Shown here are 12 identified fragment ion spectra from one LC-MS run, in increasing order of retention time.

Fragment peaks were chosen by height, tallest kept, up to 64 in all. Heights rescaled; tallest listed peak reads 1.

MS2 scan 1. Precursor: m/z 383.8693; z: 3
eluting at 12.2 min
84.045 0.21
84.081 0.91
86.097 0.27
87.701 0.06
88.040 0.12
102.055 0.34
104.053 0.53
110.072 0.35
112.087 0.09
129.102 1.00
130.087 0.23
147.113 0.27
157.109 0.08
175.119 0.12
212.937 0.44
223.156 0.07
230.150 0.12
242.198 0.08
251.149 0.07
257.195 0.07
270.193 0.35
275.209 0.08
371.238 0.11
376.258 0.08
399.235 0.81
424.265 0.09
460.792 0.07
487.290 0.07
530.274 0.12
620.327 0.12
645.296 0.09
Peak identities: 147.113 y1 +K | 275.209 y2 +K | 376.258 y3 +T | 620.327 y5 +DE | 270.193 b2 +RI | 399.235 b3 +E | 530.274 b4 +M | 645.296 b5 +D | 129.102 y1-H2O | 130.087 y1-NH3 | 487.290 y4-H2O | 242.198 a2 | 371.238 a3 | 230.150 TK internal | 84.045 imm(E-H2O) | 84.081 imm(K-NH3) | 86.097 imm(L/I) | 88.040 imm(D) | 102.055 imm(E) | 104.053 imm(M) | 112.087 imm(R-NH3)
Best match: RIEMDETKK - 99%
Cleavages seen: 7 of 8; Source protein: Ubiquitin-activating enzyme E1 C-terminal domain-containing protein (DPMN_103395, A0A9D4H8D5); Order taken from the database: R1-I2

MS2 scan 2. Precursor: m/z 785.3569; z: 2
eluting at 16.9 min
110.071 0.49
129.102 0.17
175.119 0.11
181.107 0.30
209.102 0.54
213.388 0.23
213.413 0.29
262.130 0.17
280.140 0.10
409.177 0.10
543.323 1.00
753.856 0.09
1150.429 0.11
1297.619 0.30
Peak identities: 175.119 y1 +R | 543.323 y5 | 209.102 b2 +HA | 280.140 b3 +A | 409.177 b4 +E | 262.130 b3-H2O | 181.107 a2 | 110.071 imm(H)
Best match: HAAEQNNM(ox)DPSIAR - 90%
Cleavages seen: 5 of 13; Source protein: Exocyst complex component (DPMN_167093, A0A9D4IY01); Order taken from the database: H1-A2, Q5-D9, P10-A13

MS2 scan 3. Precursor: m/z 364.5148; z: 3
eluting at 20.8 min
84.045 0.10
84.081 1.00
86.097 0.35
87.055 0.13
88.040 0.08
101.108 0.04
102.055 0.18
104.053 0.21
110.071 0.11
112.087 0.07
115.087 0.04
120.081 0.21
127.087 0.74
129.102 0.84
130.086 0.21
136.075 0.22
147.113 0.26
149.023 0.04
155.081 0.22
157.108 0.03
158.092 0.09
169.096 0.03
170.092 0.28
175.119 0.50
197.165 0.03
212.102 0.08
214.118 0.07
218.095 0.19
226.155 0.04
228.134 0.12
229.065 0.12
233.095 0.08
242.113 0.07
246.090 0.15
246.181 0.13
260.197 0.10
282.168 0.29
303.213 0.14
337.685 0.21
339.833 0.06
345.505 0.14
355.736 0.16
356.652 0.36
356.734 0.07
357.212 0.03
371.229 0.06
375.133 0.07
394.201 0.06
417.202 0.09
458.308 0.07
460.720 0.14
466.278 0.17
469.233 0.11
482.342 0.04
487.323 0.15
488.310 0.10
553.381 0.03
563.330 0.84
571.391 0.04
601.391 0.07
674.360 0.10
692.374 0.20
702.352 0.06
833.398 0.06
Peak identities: 175.119 y1 +R | 303.213 y2 +K | 466.278 y3 +Y | 563.330 y4 +P | 282.168 y4++ | 692.374 y5 +E | 469.233 y7++ +NM | 345.505 y8+++ +P | 155.081 b2 +GP | 157.108 y1-H2O | 158.092 y1-NH3 | 674.360 y5-H2O | 337.685 y5-H2O++ | 460.720 y7-NH3++ | 127.087 a2 | 375.133 NME internal | 84.045 imm(E-H2O) | 84.081 imm(K-NH3) | 87.055 imm(N) | 101.108 imm(K) | 102.055 imm(E) | 104.053 imm(M) | 112.087 imm(R-NH3) | 136.075 imm(Y)
Best match: GPNMEPYKR - 99%
Cleavages seen: 7 of 8; Source protein: Uncharacterized protein (DPMN_026635, A0A9D4LRI0); Order taken from the database: N3-M4

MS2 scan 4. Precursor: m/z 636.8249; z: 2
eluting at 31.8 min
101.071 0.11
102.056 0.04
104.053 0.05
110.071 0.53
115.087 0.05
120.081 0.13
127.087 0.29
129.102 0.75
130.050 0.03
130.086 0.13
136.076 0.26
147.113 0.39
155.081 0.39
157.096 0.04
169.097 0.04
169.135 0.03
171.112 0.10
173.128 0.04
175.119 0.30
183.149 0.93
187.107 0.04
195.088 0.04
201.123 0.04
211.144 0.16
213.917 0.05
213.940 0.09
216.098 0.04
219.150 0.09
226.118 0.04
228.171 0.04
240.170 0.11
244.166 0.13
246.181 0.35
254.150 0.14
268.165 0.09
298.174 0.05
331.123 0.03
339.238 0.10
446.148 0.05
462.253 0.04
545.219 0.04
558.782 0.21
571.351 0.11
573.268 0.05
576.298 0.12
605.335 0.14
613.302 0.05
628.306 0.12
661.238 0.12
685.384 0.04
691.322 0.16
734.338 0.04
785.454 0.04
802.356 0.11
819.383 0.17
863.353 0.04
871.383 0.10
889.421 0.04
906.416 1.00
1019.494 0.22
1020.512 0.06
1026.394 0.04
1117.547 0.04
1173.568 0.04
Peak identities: 147.113 y1 +K | 246.181 y2 +V | 462.253 y4 +TD | 576.298 y5 +N | 691.322 y6 +D | 819.383 y7 +Q | 906.416 y8 +S | 1019.494 y9 +I | 558.782 y10++ +P | 1173.568 y11 +G | 157.096 b2 +VG | 254.150 b3 +P | 130.086 y1-NH3 | 228.171 y2-H2O | 802.356 y7-NH3 | 129.102 a2 | 628.306 precursor-NH3++ | 127.087 GP-CO internal | 155.081 GP internal | 173.128 IS-CO internal | 183.149 PI-CO internal | 201.123 IS internal | 211.144 PI internal | 216.098 SQ internal | 268.165 GPI internal | 298.174 PIS internal | 331.123 SQD internal | 446.148 DNTD internal | 101.071 imm(Q)
Best match: VGPISQDNTDVK - 99%
Cleavages seen: 10 of 11; Source protein: Uncharacterized protein (DPMN_170076, A0A9D4ICK6); Order taken from the database: T9-D10

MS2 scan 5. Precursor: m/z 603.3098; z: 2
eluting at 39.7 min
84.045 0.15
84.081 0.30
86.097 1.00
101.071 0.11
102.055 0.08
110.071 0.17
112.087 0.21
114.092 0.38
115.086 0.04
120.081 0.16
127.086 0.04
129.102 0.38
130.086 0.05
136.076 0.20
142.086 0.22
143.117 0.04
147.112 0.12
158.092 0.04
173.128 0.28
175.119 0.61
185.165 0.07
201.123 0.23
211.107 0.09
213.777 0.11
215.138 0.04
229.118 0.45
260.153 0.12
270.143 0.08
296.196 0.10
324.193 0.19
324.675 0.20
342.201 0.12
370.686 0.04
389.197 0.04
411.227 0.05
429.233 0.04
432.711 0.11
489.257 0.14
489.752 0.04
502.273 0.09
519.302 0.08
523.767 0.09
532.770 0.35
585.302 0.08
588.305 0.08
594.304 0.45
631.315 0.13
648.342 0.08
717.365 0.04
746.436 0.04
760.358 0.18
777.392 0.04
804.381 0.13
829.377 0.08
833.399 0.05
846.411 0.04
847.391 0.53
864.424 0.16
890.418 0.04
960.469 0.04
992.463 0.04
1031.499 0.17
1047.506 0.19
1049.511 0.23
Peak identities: 175.119 y1 +R | 519.302 y4 +TSR | 648.342 y5 +E | 324.675 y5++ | 777.392 y6 +E | 389.197 y6++ | 864.424 y7 +S | 432.711 y7++ | 489.257 y8++ +L | 532.770 y9++ +S | 142.086 b1 +(ac)-V | 229.118 b2 +S | 342.201 b3 +L | 429.233 b4 +S | 1031.499 b9 | 158.092 y1-NH3 | 502.273 y4-NH3 | 631.315 y5-NH3 | 760.358 y6-NH3 | 846.411 y7-H2O | 847.391 y7-NH3 | 960.469 y8-NH3 | 1047.506 y9-NH3 | 523.767 y9-H2O++ | 211.107 b2-H2O | 324.193 b3-H2O | 411.227 b4-H2O | 114.092 a1 | 201.123 a2 | 594.304 precursor-H2O++ | 84.045 imm(E-H2O) | 86.097 imm(L/I) | 102.055 imm(E) | 112.087 imm(R-NH3)
Best match: (ac)-VSLSEETSRR - 99%
Cleavages seen: 7 of 9; Source protein: Transmembrane protein 192 (DPMN_075585, A0A9D4BMM9); Order taken from the database: T7-R9

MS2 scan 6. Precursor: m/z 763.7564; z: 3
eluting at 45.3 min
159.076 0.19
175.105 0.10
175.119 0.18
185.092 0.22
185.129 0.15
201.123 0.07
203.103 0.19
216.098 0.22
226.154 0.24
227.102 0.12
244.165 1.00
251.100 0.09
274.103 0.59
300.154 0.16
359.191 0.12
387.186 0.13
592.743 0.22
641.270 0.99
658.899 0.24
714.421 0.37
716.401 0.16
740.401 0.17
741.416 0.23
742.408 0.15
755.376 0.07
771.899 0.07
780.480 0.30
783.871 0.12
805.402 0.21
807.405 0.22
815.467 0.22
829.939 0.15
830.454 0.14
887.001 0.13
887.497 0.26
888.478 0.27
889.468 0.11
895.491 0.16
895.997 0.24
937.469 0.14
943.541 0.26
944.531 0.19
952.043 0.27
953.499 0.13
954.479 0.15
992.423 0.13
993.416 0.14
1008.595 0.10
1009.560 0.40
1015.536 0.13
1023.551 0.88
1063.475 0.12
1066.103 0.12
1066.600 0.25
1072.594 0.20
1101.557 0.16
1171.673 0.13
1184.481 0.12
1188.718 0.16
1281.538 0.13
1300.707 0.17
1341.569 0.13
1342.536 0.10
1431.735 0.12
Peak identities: 244.165 y2 +PK | 1188.718 y11 | 658.899 y12++ +K | 780.480 y14++ +SR | 895.491 y16++ +DD | 952.043 y17++ +L | 1008.595 y18++ +I | 1066.103 y19++ +D | 159.076 b2 +SA | 274.103 b3 +D | 387.186 b4 +I | 1101.557 b10 | 740.401 b14++ | 1023.551 b19++ | 226.154 y2-H2O | 1171.673 y11-NH3 | 887.001 y16-NH3++ | 943.541 y17-NH3++ | 359.191 a4 | 300.154 ADI internal | 887.497 y16-NH3++ 13C | 895.997 y16++ 13C | 1066.600 y19++ 13C
Best match: SADILDDSRKPPAIRPALEPK - 90%
Cleavages seen: 9 of 20; Source protein: Dihydropyrimidine dehydrogenase [NADP(+)] (DPMN_064055, A0A9D4CCY5); Order taken from the database: S1-A2, S8-R9, P11-I14, R15-E19, P20-K21

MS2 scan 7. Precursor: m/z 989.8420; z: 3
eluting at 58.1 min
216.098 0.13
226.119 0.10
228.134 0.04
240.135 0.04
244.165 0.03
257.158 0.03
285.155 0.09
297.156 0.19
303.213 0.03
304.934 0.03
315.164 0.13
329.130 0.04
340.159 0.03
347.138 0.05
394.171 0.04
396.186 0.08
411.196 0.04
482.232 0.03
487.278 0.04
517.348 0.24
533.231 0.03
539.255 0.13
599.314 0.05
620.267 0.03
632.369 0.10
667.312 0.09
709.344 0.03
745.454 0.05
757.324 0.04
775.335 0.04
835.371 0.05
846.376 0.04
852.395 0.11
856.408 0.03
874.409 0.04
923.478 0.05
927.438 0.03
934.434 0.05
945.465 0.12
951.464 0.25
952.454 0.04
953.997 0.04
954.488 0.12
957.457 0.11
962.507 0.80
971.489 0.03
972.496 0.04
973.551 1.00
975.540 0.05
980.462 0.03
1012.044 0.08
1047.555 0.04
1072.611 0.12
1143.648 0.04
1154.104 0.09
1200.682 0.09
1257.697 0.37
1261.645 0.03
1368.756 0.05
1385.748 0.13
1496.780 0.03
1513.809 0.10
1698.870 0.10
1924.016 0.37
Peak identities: 303.213 y2 +KR | 517.348 y4 +TI | 632.369 y5 +D | 745.454 y6 +I | 973.551 y8 +PM | 487.278 y8++ | 1072.611 y9 +V | 1143.648 y10 +A | 1200.682 y11 +G | 1257.697 y12 +G | 1385.748 y13 +Q | 1513.809 y14 +Q | 1698.870 y17 +GGA | 1924.016 y19 +PQ | 962.507 y19++ | 1012.044 y20++ +V | 1047.555 y21++ +A | 1154.104 y24++ +GGV | 1261.645 y26++ +SQ | 315.164 b3 +VSQ | 533.231 b5 +MS | 775.335 b8 +QGG | 874.409 b9 +V | 1496.780 y14-NH3 | 953.997 y19-NH3++ | 297.156 b3-H2O | 757.324 b8-H2O | 856.408 b9-H2O | 927.438 b10-H2O | 216.098 SQ internal | 226.119 PQ internal | 228.134 GVA internal | 285.155 GGVA internal | 329.130 SQM-H2O internal | 340.159 PQGG internal | 347.138 SQM internal | 411.196 PQGGA internal | 539.255 PQGGAQ internal
Best match: VSQMSQGGVAVPQGGAQQGGAVPMIDTIKR - 99%
Cleavages seen: 20 of 29; Source protein: L-type lectin-like domain-containing protein (DPMN_140559, A0A9D4JGT0); Order taken from the database: V1-Q3, P12-Q13, G14-A16, P23-M24, T27-I28, K29-R30

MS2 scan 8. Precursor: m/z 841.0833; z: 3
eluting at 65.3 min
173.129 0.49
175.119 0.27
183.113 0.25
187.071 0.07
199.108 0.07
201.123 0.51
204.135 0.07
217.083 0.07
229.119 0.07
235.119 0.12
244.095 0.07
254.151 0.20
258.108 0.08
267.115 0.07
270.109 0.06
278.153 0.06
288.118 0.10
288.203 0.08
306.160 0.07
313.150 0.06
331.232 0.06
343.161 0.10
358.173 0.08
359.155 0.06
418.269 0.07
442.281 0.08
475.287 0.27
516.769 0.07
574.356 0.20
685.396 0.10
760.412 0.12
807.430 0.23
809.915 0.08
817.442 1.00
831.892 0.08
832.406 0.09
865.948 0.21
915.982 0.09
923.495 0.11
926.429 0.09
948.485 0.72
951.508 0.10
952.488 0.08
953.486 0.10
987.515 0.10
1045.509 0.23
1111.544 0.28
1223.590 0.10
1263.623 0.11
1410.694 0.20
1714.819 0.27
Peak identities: 331.232 y3 +AIK | 418.269 y4 +S | 475.287 y5 +G | 574.356 y6 +V | 760.412 y8 +GE | 817.442 y9 +G | 948.485 y10 +M | 1111.544 y11 +Y | 1714.819 y17 | 926.429 y18++ +H | 201.123 b2 +VT | 807.430 b8 | 1263.623 b13 | 1410.694 b14 +F | 685.396 y7-H2O | 183.113 b2-H2O | 254.151 b3-H2O | 987.515 b10-H2O | 173.129 a2 | 187.071 AD internal | 199.108 PT internal | 229.119 EV internal | 235.119 HP internal | 244.095 GGE internal | 258.108 ADA internal | 270.109 TAD-H2O internal | 288.118 TAD internal | 343.161 PTGS internal | 359.155 TADA internal
Best match: VTADAIVHPTGSNFYMGGEVGSAIK - 99%
Cleavages seen: 12 of 24; Source protein: Histone H2A (DPMN_026831, A0A9D4LTB6); Order taken from the database: V1-T2, A3-V7, P9-N13, G18-E19, A23-K25

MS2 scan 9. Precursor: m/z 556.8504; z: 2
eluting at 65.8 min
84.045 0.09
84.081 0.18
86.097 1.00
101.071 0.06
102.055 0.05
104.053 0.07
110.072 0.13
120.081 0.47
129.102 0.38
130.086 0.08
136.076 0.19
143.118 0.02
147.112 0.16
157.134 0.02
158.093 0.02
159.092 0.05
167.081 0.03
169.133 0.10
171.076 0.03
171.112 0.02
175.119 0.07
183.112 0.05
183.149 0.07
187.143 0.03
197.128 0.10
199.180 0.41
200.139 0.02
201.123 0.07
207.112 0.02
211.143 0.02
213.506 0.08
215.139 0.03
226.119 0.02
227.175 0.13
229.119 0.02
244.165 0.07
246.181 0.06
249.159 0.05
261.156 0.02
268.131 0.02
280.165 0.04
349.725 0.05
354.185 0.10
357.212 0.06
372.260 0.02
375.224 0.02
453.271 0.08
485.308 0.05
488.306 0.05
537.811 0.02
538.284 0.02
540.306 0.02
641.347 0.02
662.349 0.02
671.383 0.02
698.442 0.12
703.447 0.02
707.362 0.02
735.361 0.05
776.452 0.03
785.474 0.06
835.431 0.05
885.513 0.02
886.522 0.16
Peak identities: 147.112 y1 +K | 246.181 y2 +V | 375.224 y3 +E | 488.306 y4 +L | 698.442 y6 +PI | 349.725 y6++ | 785.474 y7 +S | 886.522 y8 +T | 227.175 b2 +LL | 129.102 y1-H2O | 130.086 y1-NH3 | 357.212 y3-H2O | 199.180 a2 | 183.149 PI-CO internal | 187.143 LT-CO internal | 197.128 LT-H2O internal | 201.123 EV-CO internal | 211.143 PI internal | 215.139 LT internal | 229.119 EV internal | 453.271 PILE internal | 84.045 imm(E-H2O) | 84.081 imm(K-NH3) | 86.097 imm(L/I) | 102.055 imm(E)
Best match: LLTSPILEVK - 99%
Cleavages seen: 7 of 9; Source protein: Synembryn-A (DPMN_000684, A0A9D4MJH0); Order taken from the database: P5-I6

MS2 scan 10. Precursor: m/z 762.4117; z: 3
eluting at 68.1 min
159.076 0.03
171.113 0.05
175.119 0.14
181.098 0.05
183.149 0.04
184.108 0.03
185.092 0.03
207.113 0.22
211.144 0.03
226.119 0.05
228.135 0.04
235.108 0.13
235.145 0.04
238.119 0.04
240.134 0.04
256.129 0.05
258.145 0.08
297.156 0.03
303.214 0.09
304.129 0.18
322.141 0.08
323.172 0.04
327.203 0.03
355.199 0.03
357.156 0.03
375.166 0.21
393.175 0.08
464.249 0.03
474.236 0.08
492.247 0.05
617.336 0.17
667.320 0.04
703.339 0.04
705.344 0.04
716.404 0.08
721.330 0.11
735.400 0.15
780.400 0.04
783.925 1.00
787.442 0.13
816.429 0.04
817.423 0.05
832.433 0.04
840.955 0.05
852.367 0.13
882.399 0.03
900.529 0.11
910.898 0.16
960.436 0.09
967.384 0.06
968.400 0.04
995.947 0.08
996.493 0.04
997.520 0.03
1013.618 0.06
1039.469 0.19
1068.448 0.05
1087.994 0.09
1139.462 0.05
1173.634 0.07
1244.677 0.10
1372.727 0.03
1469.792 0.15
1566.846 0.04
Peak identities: 175.119 y1 +R | 303.214 y2 +K | 617.336 y6 | 716.404 y7 +V | 787.442 y8 +A | 900.529 y9 +L | 1013.618 y10 +I | 1173.634 y11 +C(cam) | 1244.677 y12 +A | 1372.727 y13 +Q | 1469.792 y14 +P | 735.400 y14++ | 1566.846 y15 +P | 783.925 y15++ | 840.955 y16++ +N | 235.108 b2 +SF | 322.141 b3 +S | 393.175 b4 +A | 492.247 b5 +V | 816.429 b8 +INP | 832.433 y16-NH3++ | 304.129 b3-H2O | 375.166 b4-H2O | 474.236 b5-H2O | 207.113 a2 | 464.249 a5 | 159.076 SA internal | 171.113 AV internal | 226.119 PQ internal | 228.135 IN internal | 240.134 EK-H2O internal | 258.145 EK internal | 297.156 PQA internal | 323.172 PPQ internal | 327.203 VIN internal | 667.320 PPQAC(cam)I internal
Best match: SFSAVINPPQAC(cam)ILAVGGAEKR - 90%
Cleavages seen: 17 of 21; Order taken from the database: S1-F2, G17-E20

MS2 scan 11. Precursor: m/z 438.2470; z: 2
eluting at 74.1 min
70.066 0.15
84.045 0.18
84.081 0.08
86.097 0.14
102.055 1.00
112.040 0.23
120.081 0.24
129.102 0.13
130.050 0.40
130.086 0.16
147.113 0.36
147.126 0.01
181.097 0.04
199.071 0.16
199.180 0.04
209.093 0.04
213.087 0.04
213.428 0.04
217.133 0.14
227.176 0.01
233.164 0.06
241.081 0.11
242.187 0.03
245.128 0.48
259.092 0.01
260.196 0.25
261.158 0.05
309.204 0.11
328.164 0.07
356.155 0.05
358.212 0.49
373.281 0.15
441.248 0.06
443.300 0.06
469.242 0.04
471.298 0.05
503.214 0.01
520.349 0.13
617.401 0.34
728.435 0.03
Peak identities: 147.113 y1 +K | 260.196 y2 +I | 373.281 y3 +L | 520.349 y4 +F | 617.401 y5 +P | 309.204 y5++ | 130.050 b1 +(ac)-S | 259.092 b2 +E | 503.214 b4 +PF | 129.102 y1-H2O | 130.086 y1-NH3 | 242.187 y2-H2O | 728.435 y6-H2O | 241.081 b2-H2O | 102.055 a1 | 199.180 LI-CO internal | 217.133 PF-CO internal | 227.176 LI internal | 233.164 FL-CO internal | 245.128 PF internal | 261.158 FL internal | 358.212 PFL internal | 471.298 PFLI internal | 70.066 imm(P) | 84.045 imm(E-H2O) | 84.081 imm(K-NH3) | 86.097 imm(L/I) | 120.081 imm(F)
Best match: (ac)-SEPFLIK - 99%
Cleavages seen: 6 of 6; Order taken from the database: none

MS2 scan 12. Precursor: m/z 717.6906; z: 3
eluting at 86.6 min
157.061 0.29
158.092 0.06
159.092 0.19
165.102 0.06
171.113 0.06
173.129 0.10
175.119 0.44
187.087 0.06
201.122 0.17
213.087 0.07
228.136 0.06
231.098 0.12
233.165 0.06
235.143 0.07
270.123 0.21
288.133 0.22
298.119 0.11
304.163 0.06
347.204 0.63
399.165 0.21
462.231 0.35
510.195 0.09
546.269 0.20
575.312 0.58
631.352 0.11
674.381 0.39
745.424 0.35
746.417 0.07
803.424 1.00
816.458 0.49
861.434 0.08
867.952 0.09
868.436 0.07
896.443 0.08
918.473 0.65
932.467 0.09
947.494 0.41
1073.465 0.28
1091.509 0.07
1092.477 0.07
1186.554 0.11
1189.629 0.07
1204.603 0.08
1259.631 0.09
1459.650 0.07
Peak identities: 175.119 y1 +R | 347.204 y3 +AT | 462.231 y4 +D | 575.312 y5 +L | 674.381 y6 +V | 745.424 y7 +A | 816.458 y8 +A | 947.494 y9 +M | 1189.629 y11 +EI | 803.424 y14++ +PYR | 867.952 y15++ +E | 918.473 y16++ +T | 158.092 y1-NH3 | 165.102 y3-H2O++ | 298.119 b2-H2O | 399.165 b3-H2O | 1073.465 b8-H2O | 1186.554 b9-H2O | 1459.650 b12-H2O | 288.133 a2 | 171.113 AV internal | 213.087 TE-H2O internal | 231.098 TE internal | 546.269 EPYR internal | 159.092 imm(W)
Best match: EWTEPYREIMAAVLDATR - 99%
Cleavages seen: 12 of 17; Source protein: CSN8/PSMD8/EIF3K domain-containing protein (DPMN_188832, A0A9D4DRG1); Order taken from the database: E1-W2, P5-R7, E8-I9, A16-T17

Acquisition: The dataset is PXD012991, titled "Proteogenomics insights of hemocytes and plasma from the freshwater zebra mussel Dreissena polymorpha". This sample is of Dreissena polymorpha origin. The peptides come from proteins digested with trypsin. Note that the instrument was Q Exactive.